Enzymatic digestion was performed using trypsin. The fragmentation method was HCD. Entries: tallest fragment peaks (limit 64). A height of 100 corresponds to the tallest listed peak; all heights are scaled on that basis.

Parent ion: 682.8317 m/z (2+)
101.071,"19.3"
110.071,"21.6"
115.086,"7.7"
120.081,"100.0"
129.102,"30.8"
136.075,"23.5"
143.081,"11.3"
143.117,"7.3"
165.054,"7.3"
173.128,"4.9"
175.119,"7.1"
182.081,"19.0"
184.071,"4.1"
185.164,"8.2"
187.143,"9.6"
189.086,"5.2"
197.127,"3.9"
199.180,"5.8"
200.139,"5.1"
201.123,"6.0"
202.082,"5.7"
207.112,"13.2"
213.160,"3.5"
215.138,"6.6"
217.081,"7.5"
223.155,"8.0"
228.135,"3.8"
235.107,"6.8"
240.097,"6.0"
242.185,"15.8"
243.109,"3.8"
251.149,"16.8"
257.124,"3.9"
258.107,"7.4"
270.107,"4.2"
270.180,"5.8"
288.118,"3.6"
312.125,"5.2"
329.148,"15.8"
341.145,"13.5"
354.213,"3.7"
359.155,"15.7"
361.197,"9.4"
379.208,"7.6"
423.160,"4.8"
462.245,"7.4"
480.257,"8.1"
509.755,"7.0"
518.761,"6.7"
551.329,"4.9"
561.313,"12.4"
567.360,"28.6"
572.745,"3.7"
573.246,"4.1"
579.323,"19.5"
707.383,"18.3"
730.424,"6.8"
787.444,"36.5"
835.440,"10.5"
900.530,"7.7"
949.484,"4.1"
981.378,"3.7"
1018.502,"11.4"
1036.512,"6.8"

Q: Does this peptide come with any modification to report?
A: The answer is no.

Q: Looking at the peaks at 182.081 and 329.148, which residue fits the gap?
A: A residue mass of 147.068, that of phenylalanine (F), matches the observed gap of 147.067.

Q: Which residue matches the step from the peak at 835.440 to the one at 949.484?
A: Gap of 114.044 observed, consistent with residue mass 114.043 for asparagine (N).

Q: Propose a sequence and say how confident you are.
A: HLQTVQQNSFY (prob. 0.99)

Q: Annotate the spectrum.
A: 182.081 [y1], 329.148 [y2], 251.149 [b2], 379.208 [b3], 480.257 [b4], 579.323 [b5], 707.383 [b6], 835.440 [b7], 949.484 [b8], 1036.512 [b9], 518.761 [b9 2+], 361.197 [b3-H2O], 462.245 [b4-H2O], 561.313 [b5-H2O], 1018.502 [b9-H2O], 509.755 [b9-H2O 2+], 223.155 [a2], 551.329 [a5], 173.128 [TV-CO internal], 184.071 [NS-H2O internal], 200.139 [VQ-CO internal], 201.123 [TV internal], 202.082 [NS internal], 207.112 [SF-CO internal], 228.135 [VQ internal], 235.107 [SF internal], 243.109 [QN internal], 257.124 [QQ internal], 101.071 [imm Q], 110.071 [imm H], 120.081 [imm F], 136.075 [imm Y]